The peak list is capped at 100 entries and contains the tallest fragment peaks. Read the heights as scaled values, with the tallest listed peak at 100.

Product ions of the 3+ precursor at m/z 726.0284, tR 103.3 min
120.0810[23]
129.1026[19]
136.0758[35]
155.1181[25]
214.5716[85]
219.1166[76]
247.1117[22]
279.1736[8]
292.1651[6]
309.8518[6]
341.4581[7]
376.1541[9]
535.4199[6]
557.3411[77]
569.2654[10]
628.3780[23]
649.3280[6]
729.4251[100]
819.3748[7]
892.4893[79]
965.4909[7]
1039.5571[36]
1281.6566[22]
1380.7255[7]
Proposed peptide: M(+15.99)VEEYKVNQFYTAPTAIR
Chance of being right: 99%
Also possible: -
Theoretical neutral mass: 2175.0670 Da
Mass error: -1.7 ppm
Cleavages seen: 9 of 17
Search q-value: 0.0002
Protein: Acetyl-coenzyme A synthetase (acsA, B9L9V3)
Peak identities: {"557.3411": "y5", "279.1736": "y5++", "628.3780": "y6", "729.4251": "y7", "892.4893": "y8", "1039.5571": "y9", "1281.6566": "y11", "1380.7255": "y12", "965.4909": "y16++", "247.1117": "b2", "376.1541": "b3", "569.2654": "b9++", "219.1166": "a2", "292.1651": "YK internal", "120.0810": "Imm-F", "136.0758": "Imm-Y"}

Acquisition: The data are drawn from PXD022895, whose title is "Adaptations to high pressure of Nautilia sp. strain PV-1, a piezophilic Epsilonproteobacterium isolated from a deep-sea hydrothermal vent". Organism of origin: Nautilia sp. PV-1. Cleaved with trypsin. Data acquired on Q Exactive HF.